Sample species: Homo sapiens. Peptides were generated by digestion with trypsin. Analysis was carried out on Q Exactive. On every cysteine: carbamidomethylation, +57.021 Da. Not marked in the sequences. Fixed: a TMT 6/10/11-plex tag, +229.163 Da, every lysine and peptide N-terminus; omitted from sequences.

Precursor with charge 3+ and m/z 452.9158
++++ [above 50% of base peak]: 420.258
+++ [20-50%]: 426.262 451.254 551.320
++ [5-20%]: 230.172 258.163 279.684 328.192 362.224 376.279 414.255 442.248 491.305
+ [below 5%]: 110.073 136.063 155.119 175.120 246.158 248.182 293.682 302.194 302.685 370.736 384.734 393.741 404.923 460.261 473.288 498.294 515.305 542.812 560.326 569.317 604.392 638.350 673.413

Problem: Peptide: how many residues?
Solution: 7 residues.

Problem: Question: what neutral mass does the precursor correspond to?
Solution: 1355.726 Da = 3 × (m/z − 1.00728).

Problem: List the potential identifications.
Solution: ERAS(ph)LDK (confidence 98%)

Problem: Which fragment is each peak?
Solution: 230.17 = intact tag | 246.16 = y2(2+) | 258.16 = b2(2+) | 293.68 = b3(2+) | 328.19 = b4-H3PO4(2+) | 376.28 = y1 | 384.73 = b5-H3PO4(2+) | 420.26 = parent-H3PO4(3+) | 442.25 = b6-H3PO4(2+) | 491.31 = y2 | 498.29 = b2-NH3 | 604.39 = y3 | 673.41 = y4-H3PO4

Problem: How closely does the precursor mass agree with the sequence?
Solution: The m/z calculates to 452.9145, so the error is +2.9 ppm.

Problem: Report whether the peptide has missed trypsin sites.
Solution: 1, namely after R2.

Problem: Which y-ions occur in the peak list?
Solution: y1, y2 and y3.